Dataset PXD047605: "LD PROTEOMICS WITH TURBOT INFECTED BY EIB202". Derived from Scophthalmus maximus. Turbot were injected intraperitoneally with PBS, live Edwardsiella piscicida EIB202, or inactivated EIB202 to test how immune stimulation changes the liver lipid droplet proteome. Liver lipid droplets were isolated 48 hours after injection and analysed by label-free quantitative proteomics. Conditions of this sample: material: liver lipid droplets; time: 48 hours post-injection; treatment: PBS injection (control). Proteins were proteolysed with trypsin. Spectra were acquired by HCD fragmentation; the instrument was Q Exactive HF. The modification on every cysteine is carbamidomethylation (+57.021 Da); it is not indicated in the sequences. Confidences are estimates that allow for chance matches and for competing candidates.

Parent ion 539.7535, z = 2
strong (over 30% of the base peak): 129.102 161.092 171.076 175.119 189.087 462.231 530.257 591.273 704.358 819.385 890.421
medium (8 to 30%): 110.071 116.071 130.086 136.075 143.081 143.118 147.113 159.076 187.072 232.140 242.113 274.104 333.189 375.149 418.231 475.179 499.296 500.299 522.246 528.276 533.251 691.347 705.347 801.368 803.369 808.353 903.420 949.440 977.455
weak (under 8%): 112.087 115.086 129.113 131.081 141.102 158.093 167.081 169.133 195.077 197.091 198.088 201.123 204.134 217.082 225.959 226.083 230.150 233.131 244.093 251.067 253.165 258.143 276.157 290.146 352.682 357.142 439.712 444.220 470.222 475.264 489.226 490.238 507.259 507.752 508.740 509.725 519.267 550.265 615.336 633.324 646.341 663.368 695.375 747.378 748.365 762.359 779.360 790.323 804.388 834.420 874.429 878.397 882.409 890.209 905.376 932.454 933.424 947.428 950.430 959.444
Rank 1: TSADLEETGR (99%)
Modified residues: none
Elemental formula: C42H71N13O20
Calculated monoisotopic mass: 1077.4938 Da
Error: -1.3 ppm
Share of listed intensity explained: 53%
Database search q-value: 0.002
Observed mass: 1077.492 Da
Cleavage: one end was not made by the enzyme
Order taken from the database: none
Peak identities:
immonium R-NH3	112.09
immonium R	129.11
internal-SA-CO	131.08
y1-NH3	158.09
internal-SA	159.08
a2	161.09
b2-H2O	171.08
y1	175.12
internal-AD	187.07
b2	189.09
y2	232.14
b3-H2O	242.11
internal-SAD	274.10
y3	333.19
y6^2	352.68
b4-H2O	357.14
b4	375.15
y4-H2O	444.22
y4	462.23
b5-H2O	470.22
y9^2	489.23
y5	591.27
y6	704.36
y7-H2O	801.37
y7	819.39
y8	890.42
y9-H2O	959.44
y9	977.46